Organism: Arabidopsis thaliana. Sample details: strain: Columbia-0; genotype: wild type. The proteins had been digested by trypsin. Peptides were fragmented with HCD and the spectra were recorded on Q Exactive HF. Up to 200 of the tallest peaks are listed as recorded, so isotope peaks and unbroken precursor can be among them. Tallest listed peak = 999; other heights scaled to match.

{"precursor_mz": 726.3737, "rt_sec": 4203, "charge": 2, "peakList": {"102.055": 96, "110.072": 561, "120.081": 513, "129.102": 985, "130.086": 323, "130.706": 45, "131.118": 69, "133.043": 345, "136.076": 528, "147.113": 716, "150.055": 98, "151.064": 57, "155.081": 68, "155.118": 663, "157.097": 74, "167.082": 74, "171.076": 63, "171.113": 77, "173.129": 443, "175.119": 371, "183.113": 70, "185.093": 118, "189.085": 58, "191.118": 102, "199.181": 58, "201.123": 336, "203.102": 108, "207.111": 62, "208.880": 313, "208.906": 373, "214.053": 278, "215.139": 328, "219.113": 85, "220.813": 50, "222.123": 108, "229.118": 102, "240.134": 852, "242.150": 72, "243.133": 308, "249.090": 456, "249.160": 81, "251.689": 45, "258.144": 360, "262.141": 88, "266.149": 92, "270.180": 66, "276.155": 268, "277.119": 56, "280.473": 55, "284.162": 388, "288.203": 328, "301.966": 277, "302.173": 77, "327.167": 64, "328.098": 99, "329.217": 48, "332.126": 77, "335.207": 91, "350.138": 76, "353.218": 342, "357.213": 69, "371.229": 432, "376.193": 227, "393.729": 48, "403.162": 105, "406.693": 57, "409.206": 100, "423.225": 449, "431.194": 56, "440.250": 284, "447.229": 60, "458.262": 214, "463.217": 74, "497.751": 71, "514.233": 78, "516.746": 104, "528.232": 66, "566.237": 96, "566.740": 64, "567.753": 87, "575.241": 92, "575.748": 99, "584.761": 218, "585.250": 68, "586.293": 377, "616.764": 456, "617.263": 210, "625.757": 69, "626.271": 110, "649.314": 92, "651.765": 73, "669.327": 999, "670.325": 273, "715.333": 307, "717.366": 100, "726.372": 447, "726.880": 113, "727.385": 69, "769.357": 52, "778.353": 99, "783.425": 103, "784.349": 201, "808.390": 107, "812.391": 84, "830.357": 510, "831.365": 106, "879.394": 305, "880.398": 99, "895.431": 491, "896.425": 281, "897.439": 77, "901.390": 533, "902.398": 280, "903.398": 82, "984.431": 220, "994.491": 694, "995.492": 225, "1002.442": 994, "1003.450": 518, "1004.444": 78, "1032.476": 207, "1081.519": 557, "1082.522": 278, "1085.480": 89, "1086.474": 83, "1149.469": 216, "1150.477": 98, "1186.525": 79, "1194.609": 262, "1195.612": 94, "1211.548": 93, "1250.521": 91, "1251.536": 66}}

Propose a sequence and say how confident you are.
EKLSPIDPYFDK
Probability: 0.99

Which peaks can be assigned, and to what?
a1 at 102.055 | immonium F at 120.081 | y1-H2O at 129.102 | y1-NH3 at 130.086 | immonium Y at 136.076 | y1 at 147.113 | b2-H2O at 240.134 | b2 at 258.144 | y2 at 262.141 | internal KLS at 329.217 | b3-H2O at 353.218 | b3 at 371.229 | y3 at 409.206 | internal PIDP at 423.225 | b4-H2O at 440.250 | b4 at 458.262 | y8++ at 497.751 | y5 at 669.327 | y5 isotope at 670.325 | p-H2O++ at 717.366 | p++ at 726.372 | p++ isotope at 726.880 | p++ 2nd isotope at 727.385 | b7 at 783.425 | y6 at 784.349 | y8 at 994.491 | y8 isotope at 995.492 | y9 at 1081.519 | y9 isotope at 1082.522 | y10 at 1194.609 | y10 isotope at 1195.612

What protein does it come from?
UDP-arabinopyranose mutase 1 (RGP1, Q9SRT9), residues 325 to 336.

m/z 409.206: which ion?
m/z: 409.206 | Ion: y3 | Description: the last 3 residues (FDK), charge 1+

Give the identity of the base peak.
m/z 669.327 represents y5, namely the last 5 residues (PYFDK), charge 1+.

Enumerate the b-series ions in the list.
b2, b3, b4 and b7.